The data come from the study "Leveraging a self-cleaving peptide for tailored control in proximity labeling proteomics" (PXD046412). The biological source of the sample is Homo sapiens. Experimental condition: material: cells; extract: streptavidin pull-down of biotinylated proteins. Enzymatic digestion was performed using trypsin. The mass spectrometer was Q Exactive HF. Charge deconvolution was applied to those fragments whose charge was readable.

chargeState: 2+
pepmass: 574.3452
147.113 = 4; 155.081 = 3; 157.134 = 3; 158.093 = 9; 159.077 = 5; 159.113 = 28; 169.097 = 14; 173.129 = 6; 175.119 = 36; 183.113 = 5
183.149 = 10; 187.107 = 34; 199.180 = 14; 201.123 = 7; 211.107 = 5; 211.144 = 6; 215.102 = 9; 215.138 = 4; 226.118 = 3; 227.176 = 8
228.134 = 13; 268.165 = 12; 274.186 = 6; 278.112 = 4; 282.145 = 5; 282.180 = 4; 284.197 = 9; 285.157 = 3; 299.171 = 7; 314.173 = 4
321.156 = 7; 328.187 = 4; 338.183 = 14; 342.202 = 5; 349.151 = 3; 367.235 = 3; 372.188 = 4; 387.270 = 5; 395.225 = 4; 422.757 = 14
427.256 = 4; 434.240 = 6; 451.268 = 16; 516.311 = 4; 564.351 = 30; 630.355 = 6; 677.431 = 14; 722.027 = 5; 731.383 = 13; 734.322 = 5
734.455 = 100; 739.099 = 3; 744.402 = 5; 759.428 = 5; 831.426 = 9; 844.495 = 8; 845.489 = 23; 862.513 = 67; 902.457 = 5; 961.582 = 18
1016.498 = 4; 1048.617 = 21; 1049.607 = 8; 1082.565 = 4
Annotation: 158.093 (y1-NH3), 159.113 (a2), 169.097 (b2-H2O), 175.119 (y1), 187.107 (b2), 199.180 (internal-II-CO), 227.176 (internal-II), 228.134 (internal-VQ), 268.165 (b3-H2O), 284.197 (internal-GII), 285.157 (internal-VQG), 299.171 (internal-QGI), 321.156 (y2-NH3), 338.183 (y2), 372.188 (internal-SVQG), 434.240 (y3-NH3), 451.268 (y3), 564.351 (y4), 677.431 (y5), 734.455 (y6), 845.489 (y7-NH3), 862.513 (y7), 961.582 (y8), 1048.617 (y9)
Match: VSVQGIIIYR
Probability correct: 0.99
Mods: none; Molecular formula: C53H90N14O14; Explained intensity: 70%; Backbone bonds with an ion: 9 of 9; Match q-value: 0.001; Observed mass: 1146.676 Da; Cleavage: one end was not made by the enzyme; Residues whose order the peaks leave open: none